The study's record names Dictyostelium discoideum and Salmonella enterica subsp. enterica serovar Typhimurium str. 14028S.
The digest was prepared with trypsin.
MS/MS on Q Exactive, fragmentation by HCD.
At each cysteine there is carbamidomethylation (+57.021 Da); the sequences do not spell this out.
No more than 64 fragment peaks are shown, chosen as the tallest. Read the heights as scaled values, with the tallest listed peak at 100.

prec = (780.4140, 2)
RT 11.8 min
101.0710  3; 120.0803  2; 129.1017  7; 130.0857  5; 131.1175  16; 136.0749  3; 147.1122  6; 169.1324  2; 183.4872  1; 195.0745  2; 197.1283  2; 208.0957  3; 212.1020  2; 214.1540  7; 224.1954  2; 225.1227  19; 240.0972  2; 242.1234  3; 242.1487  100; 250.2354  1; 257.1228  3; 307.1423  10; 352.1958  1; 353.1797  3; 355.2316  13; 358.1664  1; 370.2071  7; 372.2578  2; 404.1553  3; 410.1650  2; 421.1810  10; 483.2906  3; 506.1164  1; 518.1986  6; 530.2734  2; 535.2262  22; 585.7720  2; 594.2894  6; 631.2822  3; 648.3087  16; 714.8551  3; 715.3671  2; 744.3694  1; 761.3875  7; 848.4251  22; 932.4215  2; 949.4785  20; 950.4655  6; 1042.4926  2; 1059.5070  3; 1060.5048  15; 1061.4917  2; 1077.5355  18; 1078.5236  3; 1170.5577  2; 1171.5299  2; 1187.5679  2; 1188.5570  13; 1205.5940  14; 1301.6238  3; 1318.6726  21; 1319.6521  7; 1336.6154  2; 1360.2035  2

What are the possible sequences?
IQIQQTSLLNNCK
Confidence: 99%

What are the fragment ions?
ion	m/z
y1	147.1122
y2	307.1423
y3	421.1810
y4	535.2262
y5	648.3087
y6	761.3875
y7	848.4251
y8	949.4785
y9	1077.5355
y10	1205.5940
y11	1318.6726
b2	242.1487
b3	355.2316
b4	483.2906
y1-H2O	129.1017
y1-NH3	130.0857
y3-NH3	404.1553
y4-NH3	518.1986
y5-NH3	631.2822
y6-NH3	744.3694
y9-NH3	1060.5048
y10-H2O	1187.5679
y10-NH3	1188.5570
y10-H2O 2+	594.2894
b2-NH3	225.1227
a2	214.1540
internal QQ	257.1228
internal QIQ	370.2071
immonium Q	101.0710

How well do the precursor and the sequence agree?
Theoretical m/z 780.4141; mass error -0.2 ppm.

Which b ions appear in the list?
b2, b3 and b4.